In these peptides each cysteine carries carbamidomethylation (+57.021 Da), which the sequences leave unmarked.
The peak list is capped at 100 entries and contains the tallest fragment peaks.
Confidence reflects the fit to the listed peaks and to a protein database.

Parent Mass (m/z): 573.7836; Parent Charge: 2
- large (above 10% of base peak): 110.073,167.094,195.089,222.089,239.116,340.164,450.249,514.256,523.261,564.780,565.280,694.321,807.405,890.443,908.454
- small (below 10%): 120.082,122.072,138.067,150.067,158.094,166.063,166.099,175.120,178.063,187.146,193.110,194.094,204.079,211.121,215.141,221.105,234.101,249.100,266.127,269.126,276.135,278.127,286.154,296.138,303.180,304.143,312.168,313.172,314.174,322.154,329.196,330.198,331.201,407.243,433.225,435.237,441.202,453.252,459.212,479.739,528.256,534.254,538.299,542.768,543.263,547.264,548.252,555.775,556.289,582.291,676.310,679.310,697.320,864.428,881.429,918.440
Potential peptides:
1. THTLEDFQR, probability 0.99
Mods: none; Calculated monoisotopic mass: 1145.5465 Da; Cleavages seen: 8 of 8; Protein match: 3-hydroxyacyl-CoA dehydrogenase type-2 (HSD17B10, Q99714); Position in protein: 108-116; Stretches of unproven order: none
Labelled peaks: 110.073 imm(H), 120.082 imm(F), 158.094 y1-NH3+, 175.120 y1+, 187.146 int(TL-CO), 211.121 a2+, 215.141 int(TL), 221.105 b2-H2O+, 239.116 b2+, 276.135 int(FQ), 286.154 y2-NH3+, 303.180 y2+, 312.168 a3+, 322.154 b3-H2O+, 340.164 b3+, 433.225 y3-NH3+, 435.237 b4-H2O+, 450.249 y3+, 453.252 b4+, 459.212 int(TLED), 514.256 y8-H2O++, 523.261 y8++, 547.264 y4-H2O+, 548.252 y4-NH3+, 564.780 precursor-H2O++, 565.280 y4+, 582.291 b5+, 676.310 y5-H2O+, 679.310 b6-H2O+, 694.321 y5+, 697.320 b6+, 807.405 y6+, 890.443 y7-H2O+, 908.454 y7+

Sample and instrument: Material from Homo sapiens was analysed. Peptide fragmentation: HCD.